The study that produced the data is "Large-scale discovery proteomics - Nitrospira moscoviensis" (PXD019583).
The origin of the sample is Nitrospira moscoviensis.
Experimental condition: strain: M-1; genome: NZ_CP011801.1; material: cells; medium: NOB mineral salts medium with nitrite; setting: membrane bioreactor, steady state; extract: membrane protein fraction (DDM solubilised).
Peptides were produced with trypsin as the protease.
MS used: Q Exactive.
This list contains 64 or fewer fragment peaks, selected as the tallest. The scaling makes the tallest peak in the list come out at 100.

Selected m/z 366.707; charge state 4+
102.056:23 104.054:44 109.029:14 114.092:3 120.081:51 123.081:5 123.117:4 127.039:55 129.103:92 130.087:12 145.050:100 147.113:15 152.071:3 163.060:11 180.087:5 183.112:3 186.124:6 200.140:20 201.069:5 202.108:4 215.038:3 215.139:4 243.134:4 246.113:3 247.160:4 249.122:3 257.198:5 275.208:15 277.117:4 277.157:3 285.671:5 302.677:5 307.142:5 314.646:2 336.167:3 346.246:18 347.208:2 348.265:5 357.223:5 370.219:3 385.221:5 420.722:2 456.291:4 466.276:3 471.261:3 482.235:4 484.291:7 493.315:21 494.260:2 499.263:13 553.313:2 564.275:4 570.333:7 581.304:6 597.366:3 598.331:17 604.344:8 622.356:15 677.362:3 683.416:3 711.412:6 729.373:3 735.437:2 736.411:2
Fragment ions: 147.113 (y1) | 275.208 (y2) | 346.246 (y3) | 493.315 (y4) | 247.160 (y4++) | 622.356 (y5) | 735.437 (y6) | 729.373 (b6) | 129.103 (y1-H2O) | 130.087 (y1-NH3) | 257.198 (y2-H2O) | 604.344 (y5-H2O) | 302.677 (y5-H2O++) | 307.142 (b5-NH3++) | 347.208 (internal FAK) | 370.219 (internal NVR) | 385.221 (internal VRE) | 484.291 (internal VREV) | 499.263 (internal NVRE) | 102.056 (Imm-E) | 104.054 (Imm-M) | 120.081 (Imm-F)
Top candidate: MNVREVLEFAKK - near certain
Mods: none
Bond coverage: 6 of 11
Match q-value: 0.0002
Measured neutral mass: 1462.799 Da